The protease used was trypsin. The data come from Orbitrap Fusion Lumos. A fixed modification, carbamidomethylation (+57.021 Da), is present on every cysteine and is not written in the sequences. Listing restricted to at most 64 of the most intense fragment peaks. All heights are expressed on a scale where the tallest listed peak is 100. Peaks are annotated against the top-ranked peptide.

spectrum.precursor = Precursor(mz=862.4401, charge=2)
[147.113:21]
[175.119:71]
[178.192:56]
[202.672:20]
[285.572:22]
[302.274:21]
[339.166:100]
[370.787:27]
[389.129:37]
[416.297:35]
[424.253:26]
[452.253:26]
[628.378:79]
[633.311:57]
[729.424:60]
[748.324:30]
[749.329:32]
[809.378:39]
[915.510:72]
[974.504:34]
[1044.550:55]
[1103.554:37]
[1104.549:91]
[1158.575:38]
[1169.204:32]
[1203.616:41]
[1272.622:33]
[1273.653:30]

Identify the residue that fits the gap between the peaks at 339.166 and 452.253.
The peaks are 113.087 apart, matching leucine or isoleucine (L/I) with residue mass 113.084.

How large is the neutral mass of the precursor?
1722.866 Da, which is the difference m/z − 1.00728 multiplied by 2.

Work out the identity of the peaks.
y1 +R = 175.119 | y3 +KL = 416.297 | y5 +PD = 628.378 | y6 +T = 729.424 | y7 +W = 915.510 | y8 +E = 1044.550 | y10 +NN = 1272.622 | b3 +(-17.03)-QLN = 339.166 | b4 +L = 452.253 | b7 +NNE = 809.378 | a4 = 424.253

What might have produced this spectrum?
(-17.03)-QLNLNNEWTPDKLR
Probability: 99%
Other possibilities: nothing close
Further peaks fit a co-eluting peptide: DSADMVELLDGYTHR, 2+, precursor 861.39. Ions: b4 = 389.129 | y5 = 633.311 | y8 = 974.504 | y9 = 1103.554